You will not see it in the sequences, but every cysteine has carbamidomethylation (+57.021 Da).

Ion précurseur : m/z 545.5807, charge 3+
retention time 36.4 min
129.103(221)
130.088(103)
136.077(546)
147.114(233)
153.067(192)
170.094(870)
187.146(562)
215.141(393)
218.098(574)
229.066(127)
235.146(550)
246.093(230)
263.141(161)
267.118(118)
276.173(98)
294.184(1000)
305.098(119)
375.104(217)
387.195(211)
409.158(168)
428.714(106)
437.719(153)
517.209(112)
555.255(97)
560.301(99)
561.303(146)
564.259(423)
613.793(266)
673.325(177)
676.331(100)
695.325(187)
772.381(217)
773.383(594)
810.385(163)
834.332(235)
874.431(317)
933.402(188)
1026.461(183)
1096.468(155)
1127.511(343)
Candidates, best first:
1) NMYVTSEHTYDFK 99%
Modified residues: none
Matched intensity: 54%
Backbone bonds with an ion: 8 of 12
Species: Homo sapiens
Precursor neutral mass: 1633.720 Da
Labelled peaks:
129.103	y1-H2O+
130.088	y1-NH3+
136.077	imm. Y
147.114	y1+
218.098	a2+
229.066	b2-NH3+
235.146	internal-YV-CO
246.093	b2+
263.141	internal-YV
276.173	y2-H2O+
294.184	y2+
409.158	b3+
517.209	internal-HTYD
555.255	y4-NH3+
564.259	y9++
613.793	y10++
673.325	y5+
695.325	y11++
810.385	y6+
1026.461	y8+
1127.511	y9+

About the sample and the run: The sample derives from Homo sapiens. Fragmented by HCD.